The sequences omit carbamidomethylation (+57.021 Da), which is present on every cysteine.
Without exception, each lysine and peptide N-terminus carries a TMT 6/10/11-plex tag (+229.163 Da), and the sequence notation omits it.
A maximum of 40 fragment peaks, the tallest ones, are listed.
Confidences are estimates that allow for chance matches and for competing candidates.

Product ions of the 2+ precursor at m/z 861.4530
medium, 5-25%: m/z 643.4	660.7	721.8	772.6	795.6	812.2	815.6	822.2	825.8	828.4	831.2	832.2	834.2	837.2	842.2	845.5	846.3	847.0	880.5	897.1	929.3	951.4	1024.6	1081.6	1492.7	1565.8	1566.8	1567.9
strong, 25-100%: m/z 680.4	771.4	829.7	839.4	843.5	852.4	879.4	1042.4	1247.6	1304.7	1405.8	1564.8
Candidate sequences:
* STGPAQASLPSSSFR [99%]
Chemical formula: C71[13C]4H121N20[15N]O25; Mass error: -1.9 ppm; Bonds covered: 7 of 14; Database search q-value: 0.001; Organism: Mus musculus; Precursor neutral mass: 1720.891 Da; Order not fixed by the main ion series: P4-A5, A7-S8, P10-R15
Peaks accounted for: y6 680.4, b9 1042.4, parent-18^2 852.4, b6 771.4, y13 1304.7, y12 1247.6, y14 1405.8, y9 951.4, b8 929.3, b9-18 1024.6, b5 643.4

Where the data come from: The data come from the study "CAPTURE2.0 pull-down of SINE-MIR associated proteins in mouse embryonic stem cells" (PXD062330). The sample originates from Mus musculus. The study asks which proteins associate with MIR (a SINE transposable element family) in mouse embryonic stem cells. Cell lines expressing biotinylated dCas9 with MIR-targeting sgRNAs were used for CAPTURE2.0 biotin pull-down, and the captured proteins were quantified by TMT-labelled mass spectrometry, with the conditions multiplexed in one run. Conditions of this sample: strain: embryonic stem cells; material: cells; extract: CAPTURE2.0 biotin pull-down (biotinylated dCas9 with MIR-targeting sgRNAs). The protein sample was treated with trypsin for digestion. Instrument = Orbitrap Eclipse; fragmentation = CID. Fragments were measured at unit resolution, so match them within 0.5 m/z.